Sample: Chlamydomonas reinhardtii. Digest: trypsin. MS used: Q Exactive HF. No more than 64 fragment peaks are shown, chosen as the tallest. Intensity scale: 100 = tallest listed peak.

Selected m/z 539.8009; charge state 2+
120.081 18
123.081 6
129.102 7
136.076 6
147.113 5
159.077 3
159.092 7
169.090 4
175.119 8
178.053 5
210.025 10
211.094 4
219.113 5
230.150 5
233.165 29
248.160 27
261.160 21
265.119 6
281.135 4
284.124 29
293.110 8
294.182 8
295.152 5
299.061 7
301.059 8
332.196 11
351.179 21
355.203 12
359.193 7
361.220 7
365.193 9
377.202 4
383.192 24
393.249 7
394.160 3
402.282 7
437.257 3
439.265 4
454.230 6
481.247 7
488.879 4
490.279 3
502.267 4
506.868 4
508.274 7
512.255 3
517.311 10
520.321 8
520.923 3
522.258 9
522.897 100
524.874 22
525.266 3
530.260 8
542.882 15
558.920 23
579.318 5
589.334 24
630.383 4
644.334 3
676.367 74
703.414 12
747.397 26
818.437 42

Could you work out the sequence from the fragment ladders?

The precursor m/z of 539.8009 at charge 2+ translates to a neutral mass of 1077.587 Da.

y ladder (C-terminus first), start = water + proton (19.018):
y1 147.113: +128.095 = K
y2 294.182: +147.069 = F
y3 393.249: +99.067 = V
y4 508.274: +115.025 = D
y5 579.318: +71.044 = A
y6 676.367: +97.049 = P
y7 747.397: +71.030 = A
y8 818.437: +71.040 = A
The last y ion falls 260.16 short of MH+, which corresponds to a gap that fits F + L/I (order open)

b-ion series, N-terminus onward, starting at 1.007 (a proton):
b2 261.160: +260.153 = a gap that fits F + L/I (order open)
b3 332.196: +71.036 = A

Sequence with mass gaps: {260.153}AAPADVFK.

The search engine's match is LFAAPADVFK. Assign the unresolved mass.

LF accounts for the 260.153 gap (calc. 260.152).
Its calculated mass is 1077.586 Da, and the precursor gives 1077.587.

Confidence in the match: 0.99
Peak labels: y1 +K (147.113), y2 +F (294.182), y3 +V (393.249), y4 +D (508.274), y5 +A (579.318), y6 +P (676.367), y7 +A (747.397), y8 +A (818.437), b2 +LF (261.160), b3 +A (332.196), y1-H2O (129.102), a2 (233.165), internal PAD (284.124), internal PADV (383.192), internal PADVF (530.260), Imm-F (120.081)